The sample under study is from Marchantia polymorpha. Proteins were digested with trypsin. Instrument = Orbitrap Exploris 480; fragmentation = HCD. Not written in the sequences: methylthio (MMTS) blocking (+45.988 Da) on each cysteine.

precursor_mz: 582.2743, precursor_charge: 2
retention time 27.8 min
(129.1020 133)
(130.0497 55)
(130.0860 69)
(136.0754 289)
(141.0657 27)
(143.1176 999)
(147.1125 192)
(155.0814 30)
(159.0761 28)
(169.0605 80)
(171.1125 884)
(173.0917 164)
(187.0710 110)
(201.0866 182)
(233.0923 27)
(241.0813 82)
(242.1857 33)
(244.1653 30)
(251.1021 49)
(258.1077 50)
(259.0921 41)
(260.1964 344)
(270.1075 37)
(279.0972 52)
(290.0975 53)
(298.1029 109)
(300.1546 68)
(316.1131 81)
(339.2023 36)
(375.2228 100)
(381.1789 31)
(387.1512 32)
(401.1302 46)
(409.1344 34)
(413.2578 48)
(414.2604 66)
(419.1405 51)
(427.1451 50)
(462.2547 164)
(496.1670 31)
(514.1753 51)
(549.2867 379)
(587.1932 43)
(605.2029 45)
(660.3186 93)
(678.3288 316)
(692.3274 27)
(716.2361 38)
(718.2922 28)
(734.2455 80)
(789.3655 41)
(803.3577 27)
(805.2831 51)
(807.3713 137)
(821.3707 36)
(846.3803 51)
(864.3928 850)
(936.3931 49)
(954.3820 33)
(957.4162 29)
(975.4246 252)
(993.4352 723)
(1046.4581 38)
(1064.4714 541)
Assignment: VAEGEESSDLK - 99%
Modified residues: none | Chemical formula: C47H78N12O22 | Calculated monoisotopic mass: 1162.5354 Da | Error: -1.1 ppm | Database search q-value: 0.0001 | Protein match: non-specific serine/threonine protein kinase (MARPO_0013s0197, A0A2R6XIQ9) | Species: Marchantia polymorpha | Precursor neutral mass: 1162.534 Da
Labelled peaks:
(129.1020 133) "y1-H2O"
(130.0497 55) "?"
(130.0860 69) "y1-NH3"
(136.0754 289) "?"
(141.0657 27) "?"
(143.1176 999) "a2"
(147.1125 192) "y1"
(155.0814 30) "?"
(159.0761 28) "int(EG-CO)"
(169.0605 80) "int(EG-H2O)"
(171.1125 884) "b2"
(173.0917 164) "int(AE-CO)"
(187.0710 110) "int(EG)"
(201.0866 182) "int(AE)"
(233.0923 27) "?"
(241.0813 82) "int(EE-H2O)"
(242.1857 33) "y2-H2O"
(244.1653 30) "?"
(251.1021 49) "?"
(258.1077 50) "int(AEG)"
(259.0921 41) "int(EE)"
(260.1964 344) "y2"
(270.1075 37) "?"
(279.0972 52) "?"
(290.0975 53) "int(SSD)"
(298.1029 109) "int(EGE-H2O)"
(300.1546 68) "b3"
(316.1131 81) "int(EGE)"
(339.2023 36) "?"
(375.2228 100) "y3"
(381.1789 31) "?"
(387.1512 32) "int(AEGE)"
(401.1302 46) "?"
(409.1344 34) "?"
(413.2578 48) "?"
(414.2604 66) "?"
(419.1405 51) "int(ESSD)"
(427.1451 50) "?"
(462.2547 164) "y4"
(496.1670 31) "?"
(514.1753 51) "?"
(549.2867 379) "y5"
(587.1932 43) "?"
(605.2029 45) "?"
(660.3186 93) "y6-H2O"
(678.3288 316) "y6"
(692.3274 27) "?"
(716.2361 38) "?"
(718.2922 28) "?"
(734.2455 80) "?"
(789.3655 41) "y7-H2O"
(803.3577 27) "?"
(805.2831 51) "?"
(807.3713 137) "y7"
(821.3707 36) "?"
(846.3803 51) "y8-H2O"
(864.3928 850) "y8"
(936.3931 49) "?"
(954.3820 33) "?"
(957.4162 29) "?"
(975.4246 252) "y9-H2O"
(993.4352 723) "y9"
(1046.4581 38) "y10-H2O"
(1064.4714 541) "y10"